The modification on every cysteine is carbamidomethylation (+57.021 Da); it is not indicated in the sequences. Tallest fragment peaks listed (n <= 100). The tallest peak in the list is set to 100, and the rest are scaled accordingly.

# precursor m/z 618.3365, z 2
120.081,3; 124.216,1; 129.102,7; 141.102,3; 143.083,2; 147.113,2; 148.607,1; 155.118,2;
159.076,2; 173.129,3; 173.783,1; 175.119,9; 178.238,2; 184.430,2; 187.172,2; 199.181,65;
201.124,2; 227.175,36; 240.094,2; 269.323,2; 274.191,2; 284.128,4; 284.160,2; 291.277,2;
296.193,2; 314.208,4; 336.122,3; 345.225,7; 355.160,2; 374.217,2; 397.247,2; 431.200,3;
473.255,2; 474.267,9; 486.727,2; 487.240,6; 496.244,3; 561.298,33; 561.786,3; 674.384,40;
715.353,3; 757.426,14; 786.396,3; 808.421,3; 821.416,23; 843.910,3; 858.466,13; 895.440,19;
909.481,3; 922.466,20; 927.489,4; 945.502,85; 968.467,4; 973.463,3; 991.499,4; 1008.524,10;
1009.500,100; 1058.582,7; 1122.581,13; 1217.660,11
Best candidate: ILSTM[Oxidation]LSEAVR 99%
Modifications: oxidation on M5
Precursor mass error: -0.5 ppm
Matched intensity: 78%
Backbone bonds with an ion: 9 of 10
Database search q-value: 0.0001
Observed mass: 1234.658 Da
Peak identities:
mz,ion
173.129,int LS-CO
175.119,y1
199.181,a2
201.124,int LS
227.175,b2
314.208,b3
336.122,int STM[Oxidation]
345.225,y3
397.247,b4-H2O
474.267,y4
496.244,y9-H2O++
561.298,y5
674.384,y6
757.426,y7-CH4SO
821.416,y7
858.466,y8-CH4SO
922.466,y8
945.502,y9-CH4SO
1009.500,y9
1058.582,y10-CH4SO
1122.581,y10

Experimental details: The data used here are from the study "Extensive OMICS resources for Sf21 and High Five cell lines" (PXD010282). The study's record names Spodoptera frugiperda and Trichoplusia ni. Sample details: strain: High Five; material: cells; extract: tryptic peptides, high pH reversed-phase prefractionated; method: MaxQuant Andromeda peak list, HCD FTMS. Cleavage enzyme: trypsin. Note that fragments of known charge are reported as if singly charged.